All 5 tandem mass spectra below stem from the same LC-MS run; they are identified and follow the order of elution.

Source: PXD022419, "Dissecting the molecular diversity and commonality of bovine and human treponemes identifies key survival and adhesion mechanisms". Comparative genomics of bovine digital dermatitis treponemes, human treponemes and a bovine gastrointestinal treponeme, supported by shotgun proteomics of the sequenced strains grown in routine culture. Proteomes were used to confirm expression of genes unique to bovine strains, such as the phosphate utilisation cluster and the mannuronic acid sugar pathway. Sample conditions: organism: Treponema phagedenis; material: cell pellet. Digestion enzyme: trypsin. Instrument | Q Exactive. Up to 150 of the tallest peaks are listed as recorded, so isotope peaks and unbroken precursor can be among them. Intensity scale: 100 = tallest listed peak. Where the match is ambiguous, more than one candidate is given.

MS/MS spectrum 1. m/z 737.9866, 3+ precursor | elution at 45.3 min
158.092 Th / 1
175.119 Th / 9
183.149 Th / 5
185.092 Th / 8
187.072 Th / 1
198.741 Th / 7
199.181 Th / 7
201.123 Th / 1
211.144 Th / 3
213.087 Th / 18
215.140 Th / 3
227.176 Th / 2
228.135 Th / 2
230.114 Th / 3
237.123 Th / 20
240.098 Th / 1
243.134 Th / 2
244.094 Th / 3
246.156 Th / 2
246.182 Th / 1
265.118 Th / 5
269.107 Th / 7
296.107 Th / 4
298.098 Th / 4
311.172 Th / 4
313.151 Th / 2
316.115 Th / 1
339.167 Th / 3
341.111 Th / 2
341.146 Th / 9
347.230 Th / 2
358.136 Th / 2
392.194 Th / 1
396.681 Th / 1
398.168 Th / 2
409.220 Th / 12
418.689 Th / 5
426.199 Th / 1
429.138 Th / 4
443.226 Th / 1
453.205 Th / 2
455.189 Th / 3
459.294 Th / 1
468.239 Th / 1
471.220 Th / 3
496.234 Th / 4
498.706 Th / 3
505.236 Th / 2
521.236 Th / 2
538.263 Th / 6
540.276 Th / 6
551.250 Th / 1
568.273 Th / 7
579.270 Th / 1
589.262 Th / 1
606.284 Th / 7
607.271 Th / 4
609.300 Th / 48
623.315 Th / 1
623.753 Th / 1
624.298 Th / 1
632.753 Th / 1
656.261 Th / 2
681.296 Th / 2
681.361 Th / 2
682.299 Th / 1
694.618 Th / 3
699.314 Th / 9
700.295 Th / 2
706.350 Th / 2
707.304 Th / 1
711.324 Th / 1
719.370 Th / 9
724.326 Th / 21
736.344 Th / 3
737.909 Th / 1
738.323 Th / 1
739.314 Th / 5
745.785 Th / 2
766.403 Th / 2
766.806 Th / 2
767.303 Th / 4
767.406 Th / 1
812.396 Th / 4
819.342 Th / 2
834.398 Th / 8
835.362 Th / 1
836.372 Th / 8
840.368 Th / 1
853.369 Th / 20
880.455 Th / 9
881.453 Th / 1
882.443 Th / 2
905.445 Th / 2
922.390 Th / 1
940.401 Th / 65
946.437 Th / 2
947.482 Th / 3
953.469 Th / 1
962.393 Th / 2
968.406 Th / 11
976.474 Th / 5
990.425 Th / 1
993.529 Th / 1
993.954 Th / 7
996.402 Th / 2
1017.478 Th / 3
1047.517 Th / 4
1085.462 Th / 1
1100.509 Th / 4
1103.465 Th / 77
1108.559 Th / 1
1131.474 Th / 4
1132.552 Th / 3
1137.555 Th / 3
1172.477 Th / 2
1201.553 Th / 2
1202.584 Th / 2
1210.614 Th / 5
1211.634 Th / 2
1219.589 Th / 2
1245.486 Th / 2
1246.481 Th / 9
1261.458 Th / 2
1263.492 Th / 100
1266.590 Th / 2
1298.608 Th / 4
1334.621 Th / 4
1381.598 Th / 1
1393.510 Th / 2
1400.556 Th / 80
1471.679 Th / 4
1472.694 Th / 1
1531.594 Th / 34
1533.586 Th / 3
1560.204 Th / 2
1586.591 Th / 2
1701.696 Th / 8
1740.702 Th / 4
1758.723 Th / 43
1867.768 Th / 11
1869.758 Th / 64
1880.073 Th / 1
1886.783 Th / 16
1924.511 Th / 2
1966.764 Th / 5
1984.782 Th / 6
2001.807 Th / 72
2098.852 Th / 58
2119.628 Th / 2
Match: IPDQGGIMHC[Carbamidomethyl]YSEDAEYAR
Probability: 0.99
Competing matches: none close
Modified residues: carbamidomethylation on C10; Observed mass: 2210.938 Da
Fragment matches: y1 at 175.119, y2 at 246.156, y3 at 409.220, y4 at 538.263, y5 at 609.300, y6 at 724.326, y7 at 853.369, y8 at 940.401, y9 at 1103.465, y10 at 1263.492, y11 at 1400.556, y12 at 1531.594, y14 at 1701.696, y15 at 1758.723, y16 at 1886.783, y17 at 2001.807, y18 at 2098.852, y18+++ at 700.295, b2 at 211.144, b6 at 568.273, b7 at 681.361, b8 at 812.396, y1-NH3 at 158.092, y3-NH3 at 392.194, y4-NH3 at 521.236, y6-NH3 at 707.304, y7-H2O at 835.362, y8-H2O at 922.390, y9-H2O at 1085.462, y10-H2O at 1245.486, y15-H2O at 1740.702, y16-NH3 at 1869.758, y17-NH3 at 1984.782, b6-NH3 at 551.250, a2 at 183.149, a6 at 540.276, int PD-CO at 185.092, int DA at 187.072, int PD at 213.087, int GGI at 228.135, int DQ at 244.094, int MH at 269.107, int HC[Carbamidomethyl] at 298.098, int EDA at 316.115, int PDQ at 341.146, int DQGG at 358.136, int PDQG at 398.168, int MHC[Carbamidomethyl] at 429.138, int PDQGG at 455.189
Probable co-eluting peptide: ILSGELEHDSGQIDITSNER/3 at m/z 738.36, with b2 at 227.176, y4 at 505.236, y5 at 606.284, y6 at 719.370, y7 at 834.398, y8 at 947.482, y10 at 1132.552, y11 at 1219.589, b12 at 1266.590, y12 at 1334.621, y13 at 1471.679

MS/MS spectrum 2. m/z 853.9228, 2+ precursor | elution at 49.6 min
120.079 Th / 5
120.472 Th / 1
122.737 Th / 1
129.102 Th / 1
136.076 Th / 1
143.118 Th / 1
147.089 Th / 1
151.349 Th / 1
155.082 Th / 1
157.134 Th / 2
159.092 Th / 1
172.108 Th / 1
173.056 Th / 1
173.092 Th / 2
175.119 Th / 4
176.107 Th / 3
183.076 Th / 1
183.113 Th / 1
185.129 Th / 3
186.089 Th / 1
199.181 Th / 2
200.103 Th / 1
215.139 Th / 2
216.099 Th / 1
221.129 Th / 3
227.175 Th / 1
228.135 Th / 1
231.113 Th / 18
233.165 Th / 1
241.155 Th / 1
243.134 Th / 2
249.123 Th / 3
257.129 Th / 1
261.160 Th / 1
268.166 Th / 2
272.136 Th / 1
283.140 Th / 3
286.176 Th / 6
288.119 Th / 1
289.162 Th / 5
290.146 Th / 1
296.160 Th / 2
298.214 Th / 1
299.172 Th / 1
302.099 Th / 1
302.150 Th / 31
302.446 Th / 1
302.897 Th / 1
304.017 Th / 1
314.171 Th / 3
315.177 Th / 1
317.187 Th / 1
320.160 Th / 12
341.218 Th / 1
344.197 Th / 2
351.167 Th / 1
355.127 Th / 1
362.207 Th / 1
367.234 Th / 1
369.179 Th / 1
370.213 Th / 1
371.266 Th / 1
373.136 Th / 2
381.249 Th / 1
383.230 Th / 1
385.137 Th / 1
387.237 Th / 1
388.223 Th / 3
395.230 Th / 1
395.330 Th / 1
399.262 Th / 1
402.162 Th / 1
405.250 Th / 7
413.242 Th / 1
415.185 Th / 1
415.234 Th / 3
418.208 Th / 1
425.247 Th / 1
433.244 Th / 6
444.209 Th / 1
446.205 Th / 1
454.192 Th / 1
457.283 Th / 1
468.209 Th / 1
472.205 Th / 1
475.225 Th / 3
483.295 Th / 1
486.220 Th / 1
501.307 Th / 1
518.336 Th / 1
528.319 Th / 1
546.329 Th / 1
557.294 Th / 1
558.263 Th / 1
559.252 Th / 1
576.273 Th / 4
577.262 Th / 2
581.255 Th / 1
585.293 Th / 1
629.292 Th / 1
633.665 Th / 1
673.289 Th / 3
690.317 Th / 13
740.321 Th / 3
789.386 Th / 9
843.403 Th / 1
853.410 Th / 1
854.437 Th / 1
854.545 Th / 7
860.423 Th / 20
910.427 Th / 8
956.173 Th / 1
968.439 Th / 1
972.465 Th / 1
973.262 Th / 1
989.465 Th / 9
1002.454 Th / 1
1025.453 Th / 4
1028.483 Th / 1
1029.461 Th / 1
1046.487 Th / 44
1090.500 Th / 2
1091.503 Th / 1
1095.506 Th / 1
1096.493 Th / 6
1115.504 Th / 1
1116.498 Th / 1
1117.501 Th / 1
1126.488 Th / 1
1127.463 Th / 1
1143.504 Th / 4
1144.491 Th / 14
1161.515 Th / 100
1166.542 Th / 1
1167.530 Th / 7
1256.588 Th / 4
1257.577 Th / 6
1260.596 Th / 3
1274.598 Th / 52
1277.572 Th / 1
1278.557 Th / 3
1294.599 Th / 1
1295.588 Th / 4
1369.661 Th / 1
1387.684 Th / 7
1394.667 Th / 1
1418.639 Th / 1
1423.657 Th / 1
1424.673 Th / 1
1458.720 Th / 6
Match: ELAVQAANGIYSAEDR
Probability: 0.90
Competing matches: none close
Modified residues: none; Observed mass: 1705.831 Da
Fragment matches: y1 at 175.119, y2 at 290.146, y5 at 577.262, y6 at 740.321, y8 at 910.427, y10 at 1095.506, y11 at 1166.542, y12 at 1294.599, b2 at 243.134, b3 at 314.171, b4 at 413.242, y2-H2O at 272.136, y3-NH3 at 402.162, y5-H2O at 559.252, y12-NH3 at 1277.572, b3-H2O at 296.160, b4-H2O at 395.230, a2 at 215.139, a3 at 286.176, immonium Y at 136.076, b3 M+1 at 315.177

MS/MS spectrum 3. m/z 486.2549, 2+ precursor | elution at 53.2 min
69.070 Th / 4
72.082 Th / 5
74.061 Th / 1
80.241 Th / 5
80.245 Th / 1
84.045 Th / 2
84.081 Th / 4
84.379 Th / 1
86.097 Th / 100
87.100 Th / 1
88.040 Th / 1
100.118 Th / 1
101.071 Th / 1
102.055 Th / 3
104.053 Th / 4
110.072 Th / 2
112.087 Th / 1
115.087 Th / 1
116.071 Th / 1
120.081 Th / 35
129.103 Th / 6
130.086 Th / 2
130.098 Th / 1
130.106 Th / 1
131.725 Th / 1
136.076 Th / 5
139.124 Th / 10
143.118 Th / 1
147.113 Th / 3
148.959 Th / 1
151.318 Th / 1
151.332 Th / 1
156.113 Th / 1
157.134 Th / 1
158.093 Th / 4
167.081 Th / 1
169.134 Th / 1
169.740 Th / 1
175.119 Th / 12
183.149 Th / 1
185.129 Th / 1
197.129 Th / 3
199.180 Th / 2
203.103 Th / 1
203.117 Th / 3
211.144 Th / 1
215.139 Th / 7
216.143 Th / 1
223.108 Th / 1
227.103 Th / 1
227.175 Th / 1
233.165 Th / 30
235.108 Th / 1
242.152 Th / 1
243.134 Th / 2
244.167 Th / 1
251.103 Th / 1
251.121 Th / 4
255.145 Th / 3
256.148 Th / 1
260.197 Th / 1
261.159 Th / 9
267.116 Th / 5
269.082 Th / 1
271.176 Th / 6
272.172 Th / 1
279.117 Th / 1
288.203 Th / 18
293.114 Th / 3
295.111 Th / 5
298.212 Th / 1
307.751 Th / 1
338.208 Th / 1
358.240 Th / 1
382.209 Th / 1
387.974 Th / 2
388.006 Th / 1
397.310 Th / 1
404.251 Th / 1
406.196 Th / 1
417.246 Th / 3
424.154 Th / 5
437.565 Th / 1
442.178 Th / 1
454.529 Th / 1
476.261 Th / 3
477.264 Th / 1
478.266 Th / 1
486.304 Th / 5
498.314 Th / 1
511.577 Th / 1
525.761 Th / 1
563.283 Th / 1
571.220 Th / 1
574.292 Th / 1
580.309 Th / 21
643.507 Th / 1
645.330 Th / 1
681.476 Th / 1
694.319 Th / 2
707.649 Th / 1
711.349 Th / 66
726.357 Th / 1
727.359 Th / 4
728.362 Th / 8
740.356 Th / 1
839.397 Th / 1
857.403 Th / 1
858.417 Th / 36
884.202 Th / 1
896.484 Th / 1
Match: IFMYELR
Probability: 0.99
Competing matches: none close
Modified residues: none; Observed mass: 970.495 Da
Fragment matches: y1 at 175.119, y2 at 288.203, y3 at 417.246, y4 at 580.309, y5 at 711.349, y6 at 858.417, b2 at 261.159, y1-NH3 at 158.093, y2-NH3 at 271.176, y4-NH3 at 563.283, y5-NH3 at 694.319, a2 at 233.165, int EL-CO at 215.139, int EL at 243.134, int FM-CO at 251.121, int MY-CO at 267.116, int FM at 279.117, int YE at 293.114, int MY at 295.111, int YEL at 406.196, int MYE at 424.154, int FMY at 442.178, int FMYE at 571.220, immonium E-H2O at 84.045, immonium L/I at 86.097, immonium E at 102.055, immonium M at 104.053, immonium R-NH3 at 112.087, immonium F at 120.081, immonium Y at 136.076, immonium L/I M+1 at 87.100, int EL-CO M+1 at 216.143

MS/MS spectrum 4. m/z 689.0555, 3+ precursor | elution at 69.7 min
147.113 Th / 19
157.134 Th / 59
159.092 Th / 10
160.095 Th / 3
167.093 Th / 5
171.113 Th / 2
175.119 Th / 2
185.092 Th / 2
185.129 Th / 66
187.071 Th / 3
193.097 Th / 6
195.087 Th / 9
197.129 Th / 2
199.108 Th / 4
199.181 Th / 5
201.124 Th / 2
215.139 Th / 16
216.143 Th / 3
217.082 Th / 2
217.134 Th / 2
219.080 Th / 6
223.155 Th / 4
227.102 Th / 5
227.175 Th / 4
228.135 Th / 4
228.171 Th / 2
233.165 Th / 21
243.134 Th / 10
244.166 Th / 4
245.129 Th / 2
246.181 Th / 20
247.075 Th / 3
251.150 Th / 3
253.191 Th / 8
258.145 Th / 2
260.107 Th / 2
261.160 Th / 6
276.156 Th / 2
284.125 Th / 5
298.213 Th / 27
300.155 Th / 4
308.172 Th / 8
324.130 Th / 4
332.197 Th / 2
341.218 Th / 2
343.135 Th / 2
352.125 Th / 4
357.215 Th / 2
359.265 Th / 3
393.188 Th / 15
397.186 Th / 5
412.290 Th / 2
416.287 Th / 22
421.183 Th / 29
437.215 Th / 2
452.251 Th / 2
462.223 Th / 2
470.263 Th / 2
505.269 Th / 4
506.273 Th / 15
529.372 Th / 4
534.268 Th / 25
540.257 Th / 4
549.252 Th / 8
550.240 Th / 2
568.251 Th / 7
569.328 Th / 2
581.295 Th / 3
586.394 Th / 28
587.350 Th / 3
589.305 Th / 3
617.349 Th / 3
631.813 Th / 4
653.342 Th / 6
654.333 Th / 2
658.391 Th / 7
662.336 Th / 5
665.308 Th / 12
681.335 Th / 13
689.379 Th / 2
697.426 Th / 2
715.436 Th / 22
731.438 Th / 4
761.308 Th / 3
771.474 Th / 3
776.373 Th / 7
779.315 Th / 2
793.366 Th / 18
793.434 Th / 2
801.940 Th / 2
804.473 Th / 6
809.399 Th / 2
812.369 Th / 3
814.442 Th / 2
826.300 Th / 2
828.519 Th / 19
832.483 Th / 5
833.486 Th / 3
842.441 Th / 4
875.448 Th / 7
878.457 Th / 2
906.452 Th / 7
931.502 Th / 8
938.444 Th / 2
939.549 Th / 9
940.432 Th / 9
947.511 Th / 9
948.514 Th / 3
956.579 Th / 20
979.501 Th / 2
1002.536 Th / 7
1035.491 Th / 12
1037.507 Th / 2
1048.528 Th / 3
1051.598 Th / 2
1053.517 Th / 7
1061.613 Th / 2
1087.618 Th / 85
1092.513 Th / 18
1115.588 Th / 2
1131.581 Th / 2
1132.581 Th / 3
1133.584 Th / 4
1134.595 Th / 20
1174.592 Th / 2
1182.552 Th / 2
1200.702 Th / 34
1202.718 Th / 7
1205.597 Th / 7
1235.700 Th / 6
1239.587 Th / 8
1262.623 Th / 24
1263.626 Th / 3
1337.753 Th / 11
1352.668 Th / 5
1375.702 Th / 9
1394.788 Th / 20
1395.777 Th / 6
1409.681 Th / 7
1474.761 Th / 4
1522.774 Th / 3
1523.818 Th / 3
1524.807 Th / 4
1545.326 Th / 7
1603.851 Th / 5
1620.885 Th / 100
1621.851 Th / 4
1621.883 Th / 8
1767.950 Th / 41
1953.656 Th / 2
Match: ALIFPEGHIMQIEGLGLVK
Probability: 0.99
Competing matches: none close
Modified residues: none; Observed mass: 2064.145 Da
Fragment matches: y1 at 147.113, y2 at 246.181, y3 at 359.265, y4 at 416.287, y5 at 529.372, y6 at 586.394, y7 at 715.436, y8 at 828.519, y9 at 956.579, y10 at 1087.618, y11 at 1200.702, y12 at 1337.753, y13 at 1394.788, y14 at 1523.818, y15 at 1620.885, y16 at 1767.950, b2 at 185.129, b3 at 298.213, y2-H2O at 228.171, y7-H2O at 697.426, y9-NH3 at 939.549, y15-NH3 at 1603.851, y15-H2O++ at 801.940, a2 at 157.134, int GH-CO at 167.093, int GL at 171.113, int EG at 187.071, int GH at 195.087, int PE-CO at 199.108, int LI-CO at 199.181, int IE-CO at 215.139, int FP-CO at 217.134, int HI-CO at 223.155, int PE at 227.102, int LI at 227.175, int GLG at 228.135, int IF-CO at 233.165, int IE at 243.134, int FP at 245.129, int HI at 251.150, int MQ at 260.107, int IF at 261.160, int PEG at 284.125, int IEG at 300.155, int GHI at 308.172, int EGH at 324.130, int GLGL at 341.218, int PEGH at 421.183, int EGHI at 437.215, int PEGHI at 534.268, int PEGHIM at 665.308, int IE-CO M+1 at 216.143, y15 M+1 at 1621.883

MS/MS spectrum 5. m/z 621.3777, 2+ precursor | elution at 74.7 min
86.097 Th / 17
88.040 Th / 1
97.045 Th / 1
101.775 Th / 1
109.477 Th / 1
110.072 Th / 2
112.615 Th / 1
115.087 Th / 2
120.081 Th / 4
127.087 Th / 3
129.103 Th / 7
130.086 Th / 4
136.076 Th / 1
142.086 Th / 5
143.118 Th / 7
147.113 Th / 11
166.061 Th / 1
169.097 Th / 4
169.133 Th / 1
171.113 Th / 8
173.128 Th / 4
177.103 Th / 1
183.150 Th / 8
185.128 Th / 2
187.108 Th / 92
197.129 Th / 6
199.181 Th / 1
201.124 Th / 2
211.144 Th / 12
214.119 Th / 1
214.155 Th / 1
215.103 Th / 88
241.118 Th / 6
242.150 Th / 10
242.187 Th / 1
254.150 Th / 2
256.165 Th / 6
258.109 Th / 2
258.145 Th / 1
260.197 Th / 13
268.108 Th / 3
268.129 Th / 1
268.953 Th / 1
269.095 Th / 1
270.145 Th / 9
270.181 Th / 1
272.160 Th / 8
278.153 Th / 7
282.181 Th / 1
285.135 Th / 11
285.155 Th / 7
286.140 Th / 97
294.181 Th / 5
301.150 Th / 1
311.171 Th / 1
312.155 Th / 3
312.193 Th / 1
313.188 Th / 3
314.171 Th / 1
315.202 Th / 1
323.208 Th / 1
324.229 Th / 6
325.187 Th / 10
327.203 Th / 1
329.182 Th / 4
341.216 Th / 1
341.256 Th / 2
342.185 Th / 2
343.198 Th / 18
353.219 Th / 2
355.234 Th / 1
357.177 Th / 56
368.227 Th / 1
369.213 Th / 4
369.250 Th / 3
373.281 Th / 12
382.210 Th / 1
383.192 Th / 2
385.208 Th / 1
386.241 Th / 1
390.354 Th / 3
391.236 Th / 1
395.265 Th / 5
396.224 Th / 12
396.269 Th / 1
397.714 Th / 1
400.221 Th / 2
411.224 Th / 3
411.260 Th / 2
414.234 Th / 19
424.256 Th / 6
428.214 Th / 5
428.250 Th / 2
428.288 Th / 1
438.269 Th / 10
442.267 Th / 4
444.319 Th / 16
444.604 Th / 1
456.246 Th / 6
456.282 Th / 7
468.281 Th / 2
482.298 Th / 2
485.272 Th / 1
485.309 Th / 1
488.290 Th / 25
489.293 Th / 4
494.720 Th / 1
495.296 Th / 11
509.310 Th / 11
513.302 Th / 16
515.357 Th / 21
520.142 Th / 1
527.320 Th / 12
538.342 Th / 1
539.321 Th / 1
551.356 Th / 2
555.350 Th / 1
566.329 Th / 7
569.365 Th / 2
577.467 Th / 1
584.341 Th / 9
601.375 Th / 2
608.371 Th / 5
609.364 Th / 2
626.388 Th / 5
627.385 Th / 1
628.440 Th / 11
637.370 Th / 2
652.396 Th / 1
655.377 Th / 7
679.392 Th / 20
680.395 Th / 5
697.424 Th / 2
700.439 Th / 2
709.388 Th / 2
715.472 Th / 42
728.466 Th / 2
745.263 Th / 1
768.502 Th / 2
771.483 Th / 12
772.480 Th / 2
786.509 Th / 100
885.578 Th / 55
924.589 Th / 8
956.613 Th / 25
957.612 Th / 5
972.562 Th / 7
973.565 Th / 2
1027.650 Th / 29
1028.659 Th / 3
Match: DVAAVASLAAILK
Probability: 0.99
Competing matches: none close
Modified residues: none; Observed mass: 1240.741 Da
Fragment matches: y1 at 147.113, y2 at 260.197, y3 at 373.281, y4 at 444.319, y5 at 515.357, y6 at 628.440, y7 at 715.472, y8 at 786.509, y9 at 885.578, y10 at 956.613, y11 at 1027.650, b2 at 215.103, b3 at 286.140, b4 at 357.177, b5 at 456.246, y1-H2O at 129.103, y1-NH3 at 130.086, y2-H2O at 242.187, y8-H2O at 768.502, y12-NH3++ at 555.350, b3-H2O at 268.129, b8-H2O at 709.388, a1 at 88.040, a2 at 187.108, a3 at 258.145, a4 at 329.182, a5 at 428.250, int VA-CO at 143.118, int VA at 171.113, int SL-CO at 173.128, int LA at 185.128, int SL at 201.124, int VAA at 242.150, int ASL-H2O at 254.150, int LAA at 256.165, int ASL at 272.160, int AAVA at 313.188, int VAAV at 341.216, int ASLA at 343.198, int LAAI at 369.250, immonium L/I at 86.097, y10 M+1 at 957.612, y11 M+1 at 1028.659